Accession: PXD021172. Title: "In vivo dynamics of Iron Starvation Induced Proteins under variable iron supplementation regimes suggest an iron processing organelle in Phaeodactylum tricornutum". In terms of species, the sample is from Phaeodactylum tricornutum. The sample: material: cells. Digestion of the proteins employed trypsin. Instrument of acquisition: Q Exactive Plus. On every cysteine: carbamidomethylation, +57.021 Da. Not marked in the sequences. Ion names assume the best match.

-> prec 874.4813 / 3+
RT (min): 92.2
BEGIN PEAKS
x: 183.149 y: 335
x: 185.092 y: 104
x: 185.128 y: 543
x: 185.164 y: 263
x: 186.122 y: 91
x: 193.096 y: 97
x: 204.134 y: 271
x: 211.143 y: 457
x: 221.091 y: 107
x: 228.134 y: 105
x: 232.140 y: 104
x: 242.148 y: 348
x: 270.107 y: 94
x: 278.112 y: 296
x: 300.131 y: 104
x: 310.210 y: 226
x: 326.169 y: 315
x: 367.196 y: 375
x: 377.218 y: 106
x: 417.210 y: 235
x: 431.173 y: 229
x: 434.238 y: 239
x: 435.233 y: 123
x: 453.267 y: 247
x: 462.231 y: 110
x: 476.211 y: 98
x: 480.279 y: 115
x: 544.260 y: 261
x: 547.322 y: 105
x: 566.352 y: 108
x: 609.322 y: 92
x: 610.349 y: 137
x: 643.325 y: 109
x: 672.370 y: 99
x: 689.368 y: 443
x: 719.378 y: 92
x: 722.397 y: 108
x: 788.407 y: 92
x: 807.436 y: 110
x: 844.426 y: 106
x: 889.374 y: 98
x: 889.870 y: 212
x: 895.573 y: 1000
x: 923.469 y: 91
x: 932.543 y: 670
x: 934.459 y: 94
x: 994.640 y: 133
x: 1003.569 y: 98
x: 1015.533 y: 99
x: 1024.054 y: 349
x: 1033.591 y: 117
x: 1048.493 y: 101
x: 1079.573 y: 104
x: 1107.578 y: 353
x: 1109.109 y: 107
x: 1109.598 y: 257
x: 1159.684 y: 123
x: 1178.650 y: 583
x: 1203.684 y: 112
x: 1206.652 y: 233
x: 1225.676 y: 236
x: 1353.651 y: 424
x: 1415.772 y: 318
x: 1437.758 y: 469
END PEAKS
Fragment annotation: nothing assigned
Proposed peptides: unidentified